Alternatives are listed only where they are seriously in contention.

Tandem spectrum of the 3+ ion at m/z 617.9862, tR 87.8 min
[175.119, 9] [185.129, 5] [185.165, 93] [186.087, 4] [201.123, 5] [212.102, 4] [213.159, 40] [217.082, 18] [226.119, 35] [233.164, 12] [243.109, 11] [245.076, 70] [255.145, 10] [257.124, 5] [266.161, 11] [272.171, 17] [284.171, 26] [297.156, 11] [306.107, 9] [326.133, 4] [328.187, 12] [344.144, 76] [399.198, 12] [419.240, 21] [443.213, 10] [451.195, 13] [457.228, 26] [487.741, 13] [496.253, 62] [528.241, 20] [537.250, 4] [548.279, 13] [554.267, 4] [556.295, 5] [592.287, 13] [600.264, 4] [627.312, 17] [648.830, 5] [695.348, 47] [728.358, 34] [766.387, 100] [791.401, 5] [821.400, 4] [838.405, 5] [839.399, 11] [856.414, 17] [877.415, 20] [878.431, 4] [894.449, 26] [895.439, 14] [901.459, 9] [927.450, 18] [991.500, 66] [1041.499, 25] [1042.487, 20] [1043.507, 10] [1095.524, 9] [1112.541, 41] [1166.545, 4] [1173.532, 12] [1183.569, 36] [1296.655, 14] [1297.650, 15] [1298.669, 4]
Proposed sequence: LVDEVLAANAQTVEDHK (confidence 0.99)
Modified residues: none
Formula: C79H130N22O29
Matched intensity: 46%
Bond coverage: 14 of 16
From protein: Aspartyl/glutamyl-tRNA(Asn/Gln) amidotransferase subunit B (gatB, P61341)
Location: 424-440
Species: Bdellovibrio bacteriovorus
Observed mass: 1850.937 Da
Stretches of unproven order: L1-V2, H16-K17
Assigned peaks: 185.165 -> a2, 213.159 -> b2, 257.124 -> int AAN, 266.161 -> y2-H2O, 284.171 -> y2, 326.133 -> int VDE-H2O, 328.187 -> b3, 344.144 -> int VDE, 399.198 -> y3, 443.213 -> int VDEV, 457.228 -> b4, 528.241 -> y4, 556.295 -> b5, 592.287 -> y11²⁺, 627.312 -> y5, 648.830 -> y12²⁺, 728.358 -> y6, 838.405 -> y7-H2O, 839.399 -> y7-NH3, 856.414 -> y7, 927.450 -> y8, 1041.499 -> y9, 1112.541 -> y10, 1166.545 -> y11-NH3, 1183.569 -> y11, 1296.655 -> y12, 1297.650 -> y12 iso1

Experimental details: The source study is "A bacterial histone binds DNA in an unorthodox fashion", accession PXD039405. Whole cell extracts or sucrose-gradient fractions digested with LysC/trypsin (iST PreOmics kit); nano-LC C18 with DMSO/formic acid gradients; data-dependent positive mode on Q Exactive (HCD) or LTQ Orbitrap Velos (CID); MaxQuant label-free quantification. The sample: organism: Bdellovibrio bacteriovorus; material: cells; extract: whole cell extract; method: Q Exactive, HCD, 120 min gradient. The proteins were cleaved with trypsin. Tandem mass spectra were obtained by HCD.